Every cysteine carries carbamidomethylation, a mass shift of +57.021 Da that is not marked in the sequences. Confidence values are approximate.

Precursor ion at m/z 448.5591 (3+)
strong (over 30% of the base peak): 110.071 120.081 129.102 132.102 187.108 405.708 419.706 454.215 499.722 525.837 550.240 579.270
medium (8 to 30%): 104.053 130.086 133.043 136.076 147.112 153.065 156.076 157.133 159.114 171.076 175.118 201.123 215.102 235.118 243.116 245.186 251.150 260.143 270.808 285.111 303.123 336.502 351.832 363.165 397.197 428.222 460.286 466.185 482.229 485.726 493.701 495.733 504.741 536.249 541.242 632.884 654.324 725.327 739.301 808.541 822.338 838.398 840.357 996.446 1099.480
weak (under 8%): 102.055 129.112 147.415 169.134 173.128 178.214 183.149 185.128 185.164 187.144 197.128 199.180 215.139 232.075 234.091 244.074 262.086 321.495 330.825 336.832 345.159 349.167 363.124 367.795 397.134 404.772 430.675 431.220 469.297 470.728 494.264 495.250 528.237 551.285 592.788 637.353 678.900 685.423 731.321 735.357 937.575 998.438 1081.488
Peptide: MKPHCAICTLL
Estimated confidence: 98%
Runners-up: none
Modified residues: only the fixed ones
Formula: C57H98N16O15S3
Mass error: -0.4 ppm
Backbone bonds with an ion: 6 of 10
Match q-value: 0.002
Fragment annotation:
132.10 → y1
245.19 → y2
260.14 → b2
725.33 → b6
363.17 → b6++
838.40 → b7
419.71 → b7++
998.44 → b8
499.72 → b8++
1099.48 → b9
550.24 → b9++
243.12 → b2-NH3
1081.49 → b9-H2O
541.24 → b9-H2O++
345.16 → int. CAI
466.19 → int. PHCA
579.27 → int. PHCAI
739.30 → int. PHCAIC
104.05 → imm M
110.07 → imm H
133.04 → imm C(cam)

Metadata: Conditions of this sample: run type: standard; material: synthetic tryptic peptide pool. Fragment spectra were generated by HCD and measured on Orbitrap Fusion ETD. Origin: chemical peptide synthesis.